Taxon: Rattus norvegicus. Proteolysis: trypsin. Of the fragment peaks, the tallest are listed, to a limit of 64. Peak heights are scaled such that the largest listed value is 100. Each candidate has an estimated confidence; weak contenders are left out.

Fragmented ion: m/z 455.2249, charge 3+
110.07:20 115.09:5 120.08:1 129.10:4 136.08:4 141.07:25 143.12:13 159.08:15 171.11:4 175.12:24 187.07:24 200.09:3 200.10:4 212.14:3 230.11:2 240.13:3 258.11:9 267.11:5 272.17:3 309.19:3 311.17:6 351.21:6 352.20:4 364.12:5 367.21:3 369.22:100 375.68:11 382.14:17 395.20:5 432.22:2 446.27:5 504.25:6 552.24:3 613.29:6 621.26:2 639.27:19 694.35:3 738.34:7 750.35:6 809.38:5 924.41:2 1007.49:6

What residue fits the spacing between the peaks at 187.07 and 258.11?
The residue matching the gap of 71.04 is alanine (A), residue mass 71.04.

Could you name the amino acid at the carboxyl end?
That is arginine (R).

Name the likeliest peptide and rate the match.
ADAVSGLHEDPPR
How sure: 0.99

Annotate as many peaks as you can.
110.07 imm. H | 143.12 internal AV-CO | 159.08 a2 | 171.11 internal AV | 175.12 y1 | 187.07 b2 | 230.11 a3 | 258.11 b3 | 267.11 internal HE | 272.17 y2 | 351.21 y3-H2O | 352.20 y3-NH3 | 364.12 internal HED-H2O | 369.22 y3 | 375.68 y6 2+ | 382.14 internal HED | 395.20 internal SGLH | 432.22 y7 2+ | 504.25 y9 2+ | 613.29 y5 | 750.35 y6 | 1007.49 y9